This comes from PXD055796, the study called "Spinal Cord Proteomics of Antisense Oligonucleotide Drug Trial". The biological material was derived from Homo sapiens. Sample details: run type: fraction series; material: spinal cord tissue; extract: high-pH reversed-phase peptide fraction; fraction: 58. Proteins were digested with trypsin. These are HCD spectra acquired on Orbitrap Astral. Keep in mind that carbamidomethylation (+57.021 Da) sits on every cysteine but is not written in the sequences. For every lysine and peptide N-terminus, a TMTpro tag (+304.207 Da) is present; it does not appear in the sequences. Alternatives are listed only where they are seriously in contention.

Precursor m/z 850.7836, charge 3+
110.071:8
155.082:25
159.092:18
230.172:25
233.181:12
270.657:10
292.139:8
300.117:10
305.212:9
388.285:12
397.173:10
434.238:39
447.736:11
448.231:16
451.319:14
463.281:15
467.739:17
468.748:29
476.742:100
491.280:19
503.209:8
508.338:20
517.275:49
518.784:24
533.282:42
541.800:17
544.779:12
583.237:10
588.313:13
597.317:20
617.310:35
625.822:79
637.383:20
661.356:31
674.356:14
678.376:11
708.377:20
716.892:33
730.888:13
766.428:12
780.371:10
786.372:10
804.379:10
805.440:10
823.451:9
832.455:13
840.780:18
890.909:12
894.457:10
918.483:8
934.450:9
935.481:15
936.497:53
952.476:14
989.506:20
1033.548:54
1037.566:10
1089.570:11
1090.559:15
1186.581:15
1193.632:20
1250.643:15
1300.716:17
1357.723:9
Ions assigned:
451.32 → y1 +K
508.34 → y2 +G
637.38 → y3 +E
766.43 → y4 +E
823.45 → y5 +G
936.50 → y6 +P[Oxidation]
468.75 → y6²⁺
1033.55 → y7 +P
517.28 → y7²⁺
1090.56 → y8 +G
1300.72 → y10 +PI
1357.72 → y11 +G
491.28 → b2 +GE
661.36 → b4 +P[Oxidation]G
448.23 → b6²⁺ +PH
952.48 → b7 +G
476.74 → b7²⁺
533.28 → b8²⁺ +I
1193.63 → b9 +Q
597.32 → b9²⁺
1250.64 → b10 +G
625.82 → b10²⁺
674.36 → b11²⁺ +P
730.89 → b12²⁺ +I
805.44 → y5-H2O
918.48 → y6-H2O
467.74 → b7-H2O²⁺
588.31 → b9-H2O²⁺
617.31 → b10-NH3²⁺
463.28 → a2
155.08 → internal GP
292.14 → internal GPH
300.12 → internal EP[Oxidation]G
397.17 → internal EP[Oxidation]GP
583.24 → internal PP[Oxidation]GEEG
110.07 → H immonium
305.21 → cleaved tag
Peptide candidates:
* GEP[Oxidation]GPHGIQGPIGPP[Oxidation]GEEGK (fair)
Measured neutral mass: 2549.329 Da